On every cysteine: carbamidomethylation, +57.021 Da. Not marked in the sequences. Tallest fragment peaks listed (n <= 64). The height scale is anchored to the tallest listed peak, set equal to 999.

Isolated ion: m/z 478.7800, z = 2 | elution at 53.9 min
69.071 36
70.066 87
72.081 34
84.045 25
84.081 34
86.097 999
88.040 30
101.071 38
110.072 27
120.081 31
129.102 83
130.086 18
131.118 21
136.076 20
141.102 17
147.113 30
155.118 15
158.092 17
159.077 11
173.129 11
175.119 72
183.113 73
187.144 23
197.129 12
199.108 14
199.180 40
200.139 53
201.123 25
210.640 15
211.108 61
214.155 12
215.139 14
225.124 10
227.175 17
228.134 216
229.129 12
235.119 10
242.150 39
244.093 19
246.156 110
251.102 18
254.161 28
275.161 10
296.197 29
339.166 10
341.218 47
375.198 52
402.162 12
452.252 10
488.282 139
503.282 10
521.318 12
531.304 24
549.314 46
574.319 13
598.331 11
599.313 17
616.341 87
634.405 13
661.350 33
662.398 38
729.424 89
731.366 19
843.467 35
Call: INLQIEAR - 0.99
Calculated monoisotopic mass: 955.5451 Da; Matched intensity: 66%; Bonds covered: 7 of 7; Source protein: Desmocollin 1 (dsc2l, A0A8P4KHM2); Position in protein: 415-422; Taxon: Dicentrarchus labrax; Observed mass: 955.545 Da
Annotated peaks: 84.045 is immonium E-H2O, 86.097 is immonium L/I, 101.071 is immonium Q, 158.092 is y1-NH3+, 175.119 is y1+, 200.139 is a2+, 211.108 is b2-NH3+, 214.155 is int. LQ-CO, 228.134 is b2+, 229.129 is y2-NH3+, 242.150 is int. LQ, 246.156 is y2+, 341.218 is b3+, 375.198 is y3+, 452.252 is b4-NH3+, 488.282 is y4+, 598.331 is y5-H2O+, 599.313 is y5-NH3+, 616.341 is y5+, 729.424 is y6+, 843.467 is y7+

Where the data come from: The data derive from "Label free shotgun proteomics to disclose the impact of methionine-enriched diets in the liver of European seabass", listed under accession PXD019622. The material is from Dicentrarchus labrax. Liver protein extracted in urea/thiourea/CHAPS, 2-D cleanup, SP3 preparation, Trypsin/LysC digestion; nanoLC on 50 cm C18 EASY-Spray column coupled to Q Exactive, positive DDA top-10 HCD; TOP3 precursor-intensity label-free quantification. Sample details: material: liver; time: 85 days of feeding. Cleavage enzyme: trypsin. Note that the instrument was Q Exactive.